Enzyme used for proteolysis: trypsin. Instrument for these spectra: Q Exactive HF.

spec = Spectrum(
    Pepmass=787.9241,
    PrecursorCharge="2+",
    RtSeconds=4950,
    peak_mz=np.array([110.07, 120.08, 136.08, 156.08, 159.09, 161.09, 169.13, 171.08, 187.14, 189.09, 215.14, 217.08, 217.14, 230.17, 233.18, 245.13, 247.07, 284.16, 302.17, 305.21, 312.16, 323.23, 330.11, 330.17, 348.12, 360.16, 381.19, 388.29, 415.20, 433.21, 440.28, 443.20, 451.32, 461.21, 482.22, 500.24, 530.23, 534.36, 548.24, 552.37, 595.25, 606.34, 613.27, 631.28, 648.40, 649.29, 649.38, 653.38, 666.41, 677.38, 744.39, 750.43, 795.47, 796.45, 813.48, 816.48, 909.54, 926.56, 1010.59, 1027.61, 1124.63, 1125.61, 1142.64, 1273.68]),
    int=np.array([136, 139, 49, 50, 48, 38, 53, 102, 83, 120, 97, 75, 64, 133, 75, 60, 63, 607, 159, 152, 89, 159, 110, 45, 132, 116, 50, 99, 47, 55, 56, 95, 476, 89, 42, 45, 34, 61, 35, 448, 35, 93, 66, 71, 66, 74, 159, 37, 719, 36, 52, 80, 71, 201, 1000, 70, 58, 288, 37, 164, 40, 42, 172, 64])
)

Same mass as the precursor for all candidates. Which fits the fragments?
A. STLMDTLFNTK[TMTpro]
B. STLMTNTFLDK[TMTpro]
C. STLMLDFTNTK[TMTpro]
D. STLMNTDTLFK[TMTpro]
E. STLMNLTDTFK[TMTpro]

The peptide is STLMDTLFNTK[TMTpro] (A). Number of matched b and y ions: 13 for A, 7 for B, 9 for C, 7 for D and 7 for E.

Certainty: 99%
Interpreted peaks:
y1	451.32
y2	552.37
y3	666.41
y4	813.48
y5	926.56
y6	1027.61
y7	1142.64
y8	1273.68
b2	189.09
b3	302.17
b4	433.21
b5	548.24
b6	649.29
y2-H2O	534.36
y3-H2O	648.40
y3-NH3	649.38
y4-H2O	795.47
y4-NH3	796.45
y5-NH3	909.54
y6-NH3	1010.59
y7-H2O	1124.63
y7-NH3	1125.61
b2-H2O	171.08
b3-H2O	284.16
b4-H2O	415.20
b5-H2O	530.23
b6-H2O	631.28
a2	161.09
int(TL-CO)	187.14
int(TL)	215.14
int(DT)	217.08
int(LM-CO)	217.14
int(LM)	245.13
int(MD)	247.07
int(DTL-H2O)	312.16
int(MDT-H2O)	330.11
int(DTL)	330.17
int(MDT)	348.12
int(LMD)	360.16
int(TLMD)	461.21
imm(F)	120.08
whole tag	305.21